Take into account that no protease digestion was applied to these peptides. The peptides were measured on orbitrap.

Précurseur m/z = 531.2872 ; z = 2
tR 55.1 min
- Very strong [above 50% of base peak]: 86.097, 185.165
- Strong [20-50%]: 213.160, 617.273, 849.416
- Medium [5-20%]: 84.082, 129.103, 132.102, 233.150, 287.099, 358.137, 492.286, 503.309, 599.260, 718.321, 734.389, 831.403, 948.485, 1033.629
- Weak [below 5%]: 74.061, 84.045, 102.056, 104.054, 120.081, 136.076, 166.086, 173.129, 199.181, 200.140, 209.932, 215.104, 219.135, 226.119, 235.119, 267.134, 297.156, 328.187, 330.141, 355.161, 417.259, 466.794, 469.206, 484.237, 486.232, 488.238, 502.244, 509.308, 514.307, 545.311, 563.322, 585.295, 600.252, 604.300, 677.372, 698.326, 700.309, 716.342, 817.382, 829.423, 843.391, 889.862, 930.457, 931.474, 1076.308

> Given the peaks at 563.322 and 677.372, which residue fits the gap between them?
It works out to 114.050, which fits asparagine (N) (residue mass 114.043).

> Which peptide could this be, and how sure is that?
IVDGNAKMTL [almost certain, 99%]

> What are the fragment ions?
86.097 = immonium L/I; 185.165 = a2; 849.416 = y8; 213.160 = b2; 358.137 = int DGNA; 132.102 = y1; 287.099 = int DGN; 734.389 = y7; 948.485 = y9; 492.286 = y4; 233.150 = y2; 831.403 = y8-H2O; 84.082 = immonium K-NH3; 74.061 = immonium T; 200.140 = int AK; 563.322 = y5; 104.054 = immonium M; 215.104 = int VD; 829.423 = b8; 328.187 = b3; 545.311 = y5-H2O; 677.372 = y6

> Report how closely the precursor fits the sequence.
The theoretical value, m/z 531.2866, yields a relative error of +1.1 ppm.

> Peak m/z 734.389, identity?
That peak, m/z 734.389, is y7: the last 7 residues (GNAKMTL), charge 1+.